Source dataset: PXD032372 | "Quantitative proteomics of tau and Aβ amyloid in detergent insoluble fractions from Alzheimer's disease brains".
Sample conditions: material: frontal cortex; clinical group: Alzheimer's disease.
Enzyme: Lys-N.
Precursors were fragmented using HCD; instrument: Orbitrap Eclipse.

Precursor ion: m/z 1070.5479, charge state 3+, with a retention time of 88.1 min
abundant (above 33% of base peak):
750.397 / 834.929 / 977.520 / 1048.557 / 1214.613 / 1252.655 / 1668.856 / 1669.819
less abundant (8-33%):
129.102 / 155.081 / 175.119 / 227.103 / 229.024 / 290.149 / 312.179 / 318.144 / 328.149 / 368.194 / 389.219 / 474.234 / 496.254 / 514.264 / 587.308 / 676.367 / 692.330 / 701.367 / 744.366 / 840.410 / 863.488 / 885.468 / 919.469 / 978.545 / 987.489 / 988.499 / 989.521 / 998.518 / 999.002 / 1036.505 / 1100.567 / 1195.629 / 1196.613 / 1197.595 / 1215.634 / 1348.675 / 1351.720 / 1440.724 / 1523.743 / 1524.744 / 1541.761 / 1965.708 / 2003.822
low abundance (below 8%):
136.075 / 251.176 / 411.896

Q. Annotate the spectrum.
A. imm. Y at 136.075; int PG at 155.081; y1 at 175.119; int PE at 227.103; y2 at 312.179; int PGY at 318.144; int PET at 328.149; b3-H2O at 368.194; int QFI at 389.219; int PTQF at 474.234; b4-H2O at 496.254; b4 at 514.264; y12(2+) at 676.367; y6 at 750.397; y15(2+) at 834.929; b7 at 840.410; y7 at 863.488; y16(2+) at 885.468; y8 at 977.520; b8 at 987.489; y18(2+) at 998.518; b18-H2O(2+) at 999.002; y9 at 1048.557; b9 at 1100.567; y10 at 1195.629; b10-H2O at 1196.613; b10-NH3 at 1197.595; b10 at 1214.613; y11 at 1252.655; y24(2+) at 1348.675; y12 at 1351.720; b12 at 1440.724; b13-H2O at 1523.743; b13-NH3 at 1524.744; b13 at 1541.761; y15 at 1668.856

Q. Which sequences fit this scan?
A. [Acetyl]-SKQQPTQFINPETPGYVGFANLPNQVHR (good, 90%)